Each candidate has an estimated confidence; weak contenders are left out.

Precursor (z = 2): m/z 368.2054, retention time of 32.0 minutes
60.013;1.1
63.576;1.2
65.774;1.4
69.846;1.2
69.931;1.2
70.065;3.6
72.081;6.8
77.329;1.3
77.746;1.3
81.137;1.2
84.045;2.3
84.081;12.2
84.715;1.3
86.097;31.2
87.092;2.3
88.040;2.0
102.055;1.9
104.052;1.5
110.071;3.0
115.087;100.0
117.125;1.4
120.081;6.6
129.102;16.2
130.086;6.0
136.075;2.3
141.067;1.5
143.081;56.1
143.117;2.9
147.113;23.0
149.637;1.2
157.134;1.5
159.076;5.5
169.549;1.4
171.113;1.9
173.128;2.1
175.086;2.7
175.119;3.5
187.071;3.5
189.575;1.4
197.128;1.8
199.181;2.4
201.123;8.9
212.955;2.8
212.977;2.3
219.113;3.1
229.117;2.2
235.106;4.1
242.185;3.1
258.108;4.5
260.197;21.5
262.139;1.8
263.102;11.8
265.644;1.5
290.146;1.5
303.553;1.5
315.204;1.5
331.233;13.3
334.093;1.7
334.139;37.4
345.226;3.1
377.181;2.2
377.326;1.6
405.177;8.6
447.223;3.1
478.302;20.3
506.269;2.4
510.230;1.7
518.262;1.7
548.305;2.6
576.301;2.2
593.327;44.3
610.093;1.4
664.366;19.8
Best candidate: AADFALK (very high, 99%)
Mods: none
Elemental formula: C34H54N8O10
Calculated monoisotopic mass: 734.3963 Da
Precursor error: -0.1 ppm
Matched intensity: 82%
Bond coverage: 6 of 6
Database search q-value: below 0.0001
From protein: Nicotinate-nucleotide pyrophosphorylase [carboxylating] (QPRT, Q3T063)
Measured neutral mass: 734.396 Da
Annotated peaks: y1 +K = 147.113; y2 +L = 260.197; y3 +A = 331.233; y4 +F = 478.302; y5 +D = 593.327; y6 +A = 664.366; b2 +AA = 143.081; b3 +D = 258.108; b4 +F = 405.177; y1-H2O = 129.102; y1-NH3 = 130.086; y2-H2O = 242.185; y5-NH3 = 576.301; a2 = 115.087; a4 = 377.181; internal AD-CO = 159.076; internal AD = 187.071; internal FA = 219.113; internal DF-CO = 235.106; internal DF = 263.102; internal ADF = 334.139; internal DFAL = 447.223; Imm-K-NH3 = 84.081; Imm-L/I = 86.097; Imm-D = 88.040; Imm-F = 120.081

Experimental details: The analysed material came from Bos taurus. Sample details: strain: German Holstein; material: kidney cortex and medulla; medium: total mixed ration, 15% crude protein. The digestion used trypsin. MS used: Q Exactive HF.